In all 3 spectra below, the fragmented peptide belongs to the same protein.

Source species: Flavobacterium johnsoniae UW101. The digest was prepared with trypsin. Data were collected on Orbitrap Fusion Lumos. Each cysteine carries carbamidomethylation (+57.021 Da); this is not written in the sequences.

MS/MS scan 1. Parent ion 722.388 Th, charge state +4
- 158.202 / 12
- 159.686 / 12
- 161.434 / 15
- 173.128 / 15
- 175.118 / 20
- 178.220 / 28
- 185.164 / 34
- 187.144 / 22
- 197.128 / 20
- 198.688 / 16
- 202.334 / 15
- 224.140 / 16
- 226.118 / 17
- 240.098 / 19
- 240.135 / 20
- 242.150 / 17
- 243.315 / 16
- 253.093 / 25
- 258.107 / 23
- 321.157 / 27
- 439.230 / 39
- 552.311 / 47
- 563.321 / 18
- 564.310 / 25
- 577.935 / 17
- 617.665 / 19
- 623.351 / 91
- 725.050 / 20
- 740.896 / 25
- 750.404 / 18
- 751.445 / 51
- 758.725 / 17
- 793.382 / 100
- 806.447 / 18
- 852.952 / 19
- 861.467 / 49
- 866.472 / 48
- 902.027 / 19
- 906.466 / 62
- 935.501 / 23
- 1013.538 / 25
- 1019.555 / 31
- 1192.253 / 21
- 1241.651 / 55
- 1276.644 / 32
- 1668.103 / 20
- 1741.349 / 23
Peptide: IVDHVNDLLEQIQKDLFDKALTYR - 99%
Identified fragments: 175.118 (y1); 185.164 (a2); 240.098 (int EQ-H2O); 242.150 (int QI); 253.093 (int DH); 258.107 (int EQ); 321.157 (y2-NH3); 439.230 (y3); 552.311 (y4); 564.310 (b5); 623.351 (y5); 740.896 (y12-NH3 2+); 751.445 (y6); 793.382 (b7); 861.467 (y14-NH3 2+); 866.472 (y7); 906.466 (b8); 1013.538 (y8); 1019.555 (b9); 1241.651 (y10); 1276.644 (b11)

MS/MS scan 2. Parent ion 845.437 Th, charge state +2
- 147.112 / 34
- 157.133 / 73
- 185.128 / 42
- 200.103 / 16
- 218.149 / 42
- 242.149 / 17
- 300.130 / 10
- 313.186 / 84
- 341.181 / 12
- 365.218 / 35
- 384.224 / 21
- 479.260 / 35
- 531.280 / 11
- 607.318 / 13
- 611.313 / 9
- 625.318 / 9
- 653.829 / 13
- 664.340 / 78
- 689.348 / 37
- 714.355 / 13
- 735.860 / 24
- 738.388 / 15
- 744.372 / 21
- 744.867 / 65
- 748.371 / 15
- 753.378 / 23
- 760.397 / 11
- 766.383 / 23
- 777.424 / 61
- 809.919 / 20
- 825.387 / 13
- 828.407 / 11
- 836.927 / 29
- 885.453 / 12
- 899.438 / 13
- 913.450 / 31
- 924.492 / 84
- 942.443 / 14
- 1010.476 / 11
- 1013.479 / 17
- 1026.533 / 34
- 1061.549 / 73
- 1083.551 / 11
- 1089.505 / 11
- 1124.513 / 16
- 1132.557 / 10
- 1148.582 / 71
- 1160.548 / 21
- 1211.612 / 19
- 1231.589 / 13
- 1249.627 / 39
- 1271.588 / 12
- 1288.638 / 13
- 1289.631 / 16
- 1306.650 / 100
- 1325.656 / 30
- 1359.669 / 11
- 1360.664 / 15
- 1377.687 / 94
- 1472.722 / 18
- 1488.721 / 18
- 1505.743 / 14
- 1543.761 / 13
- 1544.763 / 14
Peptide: ALQAGTSHFLGQNFAK - 99%
Identified fragments: 147.112 (y1); 157.133 (a2); 185.128 (b2); 200.103 (int QA); 218.149 (y2); 242.149 (int LQ); 300.130 (int GQN); 313.186 (b3); 365.218 (y3); 384.224 (b4); 479.260 (y4); 531.280 (y9 2+); 607.318 (y5); 611.313 (b7-H2O); 625.318 (y11 2+); 653.829 (y12 2+); 664.340 (y6); 689.348 (y13 2+); 738.388 (a8); 744.372 (y14-H2O 2+); 744.867 (y14-NH3 2+); 748.371 (b8-H2O); 753.378 (y14 2+); 760.397 (y7-NH3); 766.383 (b8); 777.424 (y7); 809.919 (y15 2+); 836.927 (prec-NH3 2+); 885.453 (a9); 913.450 (b9); 924.492 (y8); 1026.533 (b10); 1061.549 (y9); 1083.551 (b11); 1148.582 (y10); 1211.612 (b12); 1249.627 (y11); 1288.638 (y12-H2O); 1289.631 (y12-NH3); 1306.650 (y12); 1325.656 (b13); 1359.669 (y13-H2O); 1360.664 (y13-NH3); 1377.687 (y13); 1472.722 (b14); 1488.721 (y14-NH3); 1505.743 (y14); 1543.761 (b15); 1544.763 (b15 13C)

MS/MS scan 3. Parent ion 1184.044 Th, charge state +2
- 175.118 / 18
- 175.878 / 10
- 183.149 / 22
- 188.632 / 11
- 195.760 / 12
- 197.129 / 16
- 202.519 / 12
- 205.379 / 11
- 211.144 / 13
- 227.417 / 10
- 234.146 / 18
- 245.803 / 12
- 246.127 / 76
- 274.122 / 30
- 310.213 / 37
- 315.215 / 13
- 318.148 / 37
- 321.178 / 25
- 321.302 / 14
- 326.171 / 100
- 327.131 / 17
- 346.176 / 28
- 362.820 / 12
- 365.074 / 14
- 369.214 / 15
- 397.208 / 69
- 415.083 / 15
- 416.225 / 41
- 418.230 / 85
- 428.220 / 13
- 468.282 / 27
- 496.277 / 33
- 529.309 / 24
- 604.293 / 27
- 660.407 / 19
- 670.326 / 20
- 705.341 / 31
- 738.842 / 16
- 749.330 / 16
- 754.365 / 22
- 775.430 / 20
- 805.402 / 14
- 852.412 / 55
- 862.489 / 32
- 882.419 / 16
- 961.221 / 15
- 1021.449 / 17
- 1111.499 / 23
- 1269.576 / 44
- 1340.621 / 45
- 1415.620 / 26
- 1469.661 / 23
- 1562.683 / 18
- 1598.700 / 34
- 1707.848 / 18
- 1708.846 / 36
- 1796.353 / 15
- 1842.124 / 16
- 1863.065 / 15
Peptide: CIPLDAVEEAGTCVFTGEPSSK - 99%
Identified fragments: 234.146 (y2); 246.127 (a2); 274.122 (b2); 321.178 (y3); 326.171 (int PLD); 397.208 (int PLDA); 418.230 (y4); 496.277 (int PLDAV); 604.293 (y6); 670.326 (b6); 705.341 (y7); 852.412 (y8); 1111.499 (y10); 1269.576 (y12); 1340.621 (y13); 1469.661 (y14); 1598.700 (y15)

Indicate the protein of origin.
Proline--tRNA ligase (proS, A5FA31).

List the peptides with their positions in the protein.
ALQAGTSHFLGQNFAK (236-251), IVDHVNDLLEQIQKDLFDKALTYR (392-415), CIPLDAVEEAGTCVFTGEPSSK (463-484).

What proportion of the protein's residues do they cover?
13%, that is 62 of 492 residues.